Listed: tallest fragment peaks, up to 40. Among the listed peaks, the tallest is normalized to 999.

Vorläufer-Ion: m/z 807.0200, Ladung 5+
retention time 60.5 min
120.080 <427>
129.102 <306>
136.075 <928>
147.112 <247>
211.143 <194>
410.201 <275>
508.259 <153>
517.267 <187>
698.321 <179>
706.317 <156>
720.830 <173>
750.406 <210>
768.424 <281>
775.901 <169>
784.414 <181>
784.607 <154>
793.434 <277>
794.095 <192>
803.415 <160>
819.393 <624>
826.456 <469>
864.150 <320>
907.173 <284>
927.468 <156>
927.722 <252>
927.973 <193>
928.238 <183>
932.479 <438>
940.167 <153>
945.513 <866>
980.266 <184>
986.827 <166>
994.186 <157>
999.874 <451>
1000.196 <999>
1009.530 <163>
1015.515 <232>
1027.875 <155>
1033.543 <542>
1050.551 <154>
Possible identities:
* IPIHNEDITYDELVLMMQ[Deamidated]RVFRGKLLSNDEVTIK - 0.40
* IPIHNEDITYDELVLMMQRVFRGKLLSNDEVTIK isolated at M+1 - 0.15
Fragment annotation (best match):
y1: 147.11
y25+++: 1000.20
b2: 211.14
b7: 819.39
b7++: 410.20
b8: 932.48
b9++: 517.27
b12++: 720.83
y1-H2O: 129.10
b9-H2O: 1015.52
b9-H2O++: 508.26
prec-H2O^5: 803.42
Imm-F: 120.08
Imm-Y: 136.08

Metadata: The origin of the sample is Homo sapiens. The protein sample was treated with trypsin for digestion. Fragmentation | HCD.